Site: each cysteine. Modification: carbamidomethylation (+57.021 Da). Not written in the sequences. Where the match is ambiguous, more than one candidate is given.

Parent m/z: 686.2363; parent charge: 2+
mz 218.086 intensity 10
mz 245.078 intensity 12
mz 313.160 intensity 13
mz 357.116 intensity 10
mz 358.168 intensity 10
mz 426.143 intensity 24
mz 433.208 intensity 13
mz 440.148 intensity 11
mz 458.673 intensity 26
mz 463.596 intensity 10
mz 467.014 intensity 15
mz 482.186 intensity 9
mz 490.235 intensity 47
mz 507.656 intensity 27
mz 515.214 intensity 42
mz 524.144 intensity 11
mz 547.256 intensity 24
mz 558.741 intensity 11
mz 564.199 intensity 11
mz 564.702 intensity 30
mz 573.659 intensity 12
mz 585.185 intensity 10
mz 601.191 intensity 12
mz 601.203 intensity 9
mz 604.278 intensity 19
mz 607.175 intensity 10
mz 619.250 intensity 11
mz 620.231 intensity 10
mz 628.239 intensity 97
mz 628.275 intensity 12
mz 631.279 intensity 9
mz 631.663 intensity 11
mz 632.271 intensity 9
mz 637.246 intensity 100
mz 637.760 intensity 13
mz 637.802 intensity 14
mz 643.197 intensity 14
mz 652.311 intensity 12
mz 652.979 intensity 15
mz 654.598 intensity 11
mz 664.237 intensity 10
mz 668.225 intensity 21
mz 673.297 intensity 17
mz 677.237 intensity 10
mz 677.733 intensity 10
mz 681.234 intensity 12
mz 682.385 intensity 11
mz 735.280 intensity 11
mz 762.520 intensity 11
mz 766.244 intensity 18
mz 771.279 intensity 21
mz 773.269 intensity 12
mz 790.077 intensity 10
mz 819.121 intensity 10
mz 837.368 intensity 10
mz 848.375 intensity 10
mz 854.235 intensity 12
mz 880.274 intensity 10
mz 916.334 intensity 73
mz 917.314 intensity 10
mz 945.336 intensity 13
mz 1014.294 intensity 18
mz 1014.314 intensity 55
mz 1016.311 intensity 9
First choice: EDIY(ph)S(ph)GGGGGGSR (confidence 99%)
Molecular formula: C48H76N16O27P2 | Calculated monoisotopic mass: 1370.4541 Da | Matched intensity: 45%
Fragment annotation:
  637.246 precursor-98(2+)
  916.334 y10-98
  1014.314 y10
  490.235 y6
  515.214 y11-98(2+)
  507.656 y10(2+)
  458.673 y10-98(2+)
  547.256 y7
  771.279 y9
  604.278 y8
  673.297 y9-98
  433.208 y5
  601.191 b4
  245.078 b2
  564.199 y11(2+)
  358.168 b3
  677.237 precursor-18(2+)
  677.733 precursor-17(2+)

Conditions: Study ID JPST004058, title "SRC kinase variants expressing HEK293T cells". The biological material was derived from Homo sapiens. Conditions of this sample: strain: HEK293T; material: cell lysate; extract: TiO2 phosphopeptide enrichment. Digestion: trypsin.